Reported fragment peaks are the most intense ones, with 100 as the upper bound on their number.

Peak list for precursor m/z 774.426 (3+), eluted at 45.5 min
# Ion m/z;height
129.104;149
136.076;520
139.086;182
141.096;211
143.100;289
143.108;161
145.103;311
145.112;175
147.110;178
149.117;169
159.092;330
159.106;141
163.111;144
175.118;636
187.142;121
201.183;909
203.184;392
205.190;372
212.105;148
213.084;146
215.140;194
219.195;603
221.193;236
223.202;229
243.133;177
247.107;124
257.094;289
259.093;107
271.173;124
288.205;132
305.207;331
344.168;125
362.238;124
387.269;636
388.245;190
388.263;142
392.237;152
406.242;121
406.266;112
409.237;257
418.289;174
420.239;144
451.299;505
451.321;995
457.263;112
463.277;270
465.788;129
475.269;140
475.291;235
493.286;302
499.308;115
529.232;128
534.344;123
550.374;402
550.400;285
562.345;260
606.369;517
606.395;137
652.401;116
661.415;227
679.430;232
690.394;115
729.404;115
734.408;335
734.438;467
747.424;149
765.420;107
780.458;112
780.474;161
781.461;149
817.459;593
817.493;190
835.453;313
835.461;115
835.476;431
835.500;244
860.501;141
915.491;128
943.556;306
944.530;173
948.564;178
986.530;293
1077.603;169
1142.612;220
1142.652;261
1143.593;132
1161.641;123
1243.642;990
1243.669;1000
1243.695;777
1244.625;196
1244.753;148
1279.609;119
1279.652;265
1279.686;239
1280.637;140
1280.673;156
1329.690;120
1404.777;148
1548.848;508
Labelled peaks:
136.076 imm. Y
451.321 y(1)+
463.277 y(5)-H2O++
475.291 b(2)-H2O+
493.286 b(2)+
606.369 b(3)+
661.415 y(3)-H2O+
679.430 y(3)+
734.438 b(4)+
780.474 y(4)+
817.459 b(5)-H2O+
835.476 b(5)+
943.556 y(5)+
948.564 b(6)+
1077.603 b(7)+
1279.652 b(9)+
Leading candidate: [iTRAQ8plex]-STLQTLESDVYTEVK[iTRAQ8plex] (almost certain, 99%)
Formula: C88[13C]14H169N23[15N]2O35 | Calculated mass: 2320.2623 Da | Bonds covered: 11 of 14 | From protein: Cytoskeleton associated protein 4 (CKAP4, A0ABI7ZVG0) | Species: Felis catus | Neutral mass: 2320.256 Da

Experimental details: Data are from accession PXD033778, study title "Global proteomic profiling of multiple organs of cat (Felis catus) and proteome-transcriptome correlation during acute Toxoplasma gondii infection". Source organism: Felis catus. Sample conditions: time: 7 days post-infection. The sample was digested using trypsin. Instrument: TripleTOF 5600.